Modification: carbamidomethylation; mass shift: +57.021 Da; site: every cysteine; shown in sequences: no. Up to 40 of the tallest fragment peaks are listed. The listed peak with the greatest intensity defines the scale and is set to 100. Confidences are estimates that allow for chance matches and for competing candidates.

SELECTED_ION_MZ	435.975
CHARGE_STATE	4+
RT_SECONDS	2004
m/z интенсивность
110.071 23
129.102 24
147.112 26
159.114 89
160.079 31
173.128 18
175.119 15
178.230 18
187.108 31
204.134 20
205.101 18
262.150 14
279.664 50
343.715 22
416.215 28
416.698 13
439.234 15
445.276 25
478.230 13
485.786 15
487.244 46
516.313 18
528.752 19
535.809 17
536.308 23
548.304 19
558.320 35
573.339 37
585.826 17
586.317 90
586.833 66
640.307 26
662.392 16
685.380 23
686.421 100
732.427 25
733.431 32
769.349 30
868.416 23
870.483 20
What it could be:
  LRGCVVTSVESHPDGK - secure, 99%
Mods: only the fixed ones
Monoisotopic mass: 1739.8625 Da
Share of listed intensity explained: 38%
Measured neutral mass: 1739.871 Da
Order not shown by the fragments: L1-C4, S11-H12, P13-D14
Fragment assignments: 586.317 -> b5, 487.244 -> b4, 558.320 -> a5, 187.108 -> y2-17, 769.349 -> y7, 416.215 -> y4, 640.307 -> y6, 147.112 -> y1, 129.102 -> y1-18, 110.071 -> Imm-H, 868.416 -> y8, 685.380 -> b6, 204.134 -> y2, 528.752 -> y10^2, 478.230 -> y9^2

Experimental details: Digested with trypsin. The peptide ions were fragmented by HCD; the mass spectrometer was Orbitrap Fusion Lumos.